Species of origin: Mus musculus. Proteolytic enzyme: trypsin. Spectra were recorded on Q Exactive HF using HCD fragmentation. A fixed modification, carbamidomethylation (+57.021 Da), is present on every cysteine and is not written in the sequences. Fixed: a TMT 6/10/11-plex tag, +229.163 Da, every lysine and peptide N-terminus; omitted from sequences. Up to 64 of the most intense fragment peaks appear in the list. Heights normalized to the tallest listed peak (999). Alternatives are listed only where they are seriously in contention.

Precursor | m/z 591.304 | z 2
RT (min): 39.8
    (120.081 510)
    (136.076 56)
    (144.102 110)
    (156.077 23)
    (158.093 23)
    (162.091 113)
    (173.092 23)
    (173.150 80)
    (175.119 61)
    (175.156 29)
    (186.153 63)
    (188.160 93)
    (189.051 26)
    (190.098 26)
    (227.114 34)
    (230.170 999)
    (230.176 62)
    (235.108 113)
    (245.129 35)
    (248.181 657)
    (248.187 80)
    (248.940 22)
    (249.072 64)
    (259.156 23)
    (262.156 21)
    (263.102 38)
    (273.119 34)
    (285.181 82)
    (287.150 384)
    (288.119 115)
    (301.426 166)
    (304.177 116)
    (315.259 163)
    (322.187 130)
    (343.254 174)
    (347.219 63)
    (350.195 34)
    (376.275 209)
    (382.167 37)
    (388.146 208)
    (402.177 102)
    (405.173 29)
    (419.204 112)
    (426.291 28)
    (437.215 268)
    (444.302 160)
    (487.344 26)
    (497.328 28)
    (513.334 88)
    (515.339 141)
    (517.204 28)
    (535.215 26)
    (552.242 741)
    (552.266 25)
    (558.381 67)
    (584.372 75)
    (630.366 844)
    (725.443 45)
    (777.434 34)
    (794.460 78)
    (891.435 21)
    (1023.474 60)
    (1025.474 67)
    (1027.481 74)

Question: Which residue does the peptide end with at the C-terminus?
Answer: Aspartate, D.

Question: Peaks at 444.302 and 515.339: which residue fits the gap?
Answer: The gap equals 71.037 and corresponds to alanine (A), which has a residue mass of 71.037.

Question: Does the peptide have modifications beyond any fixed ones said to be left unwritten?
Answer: The answer is no.

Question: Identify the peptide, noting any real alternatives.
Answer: {"LTADFRDD": 0.99}

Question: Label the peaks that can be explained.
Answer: 230.170 = tag ion; 630.366 = b4+; 552.242 = y4+; 120.081 = F immonium; 388.146 = y3-NH3+; 343.254 = b1+; 315.259 = a1+; 444.302 = b2+; 515.339 = b3+; 288.119 = int(TAD); 419.204 = int(DFR); 249.072 = y2+; 777.434 = b5+; 405.173 = y3+; 426.291 = b2-H2O+; 497.328 = b3-H2O+; 535.215 = y4-NH3+; 487.344 = a3+

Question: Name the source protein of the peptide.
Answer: Aspartate aminotransferase, cytoplasmic (Got1, P05201), residues 21 to 28.

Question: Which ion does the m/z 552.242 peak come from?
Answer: Assignment for m/z 552.242: y4+, i.e. the last 4 residues (FRDD), charge 1+.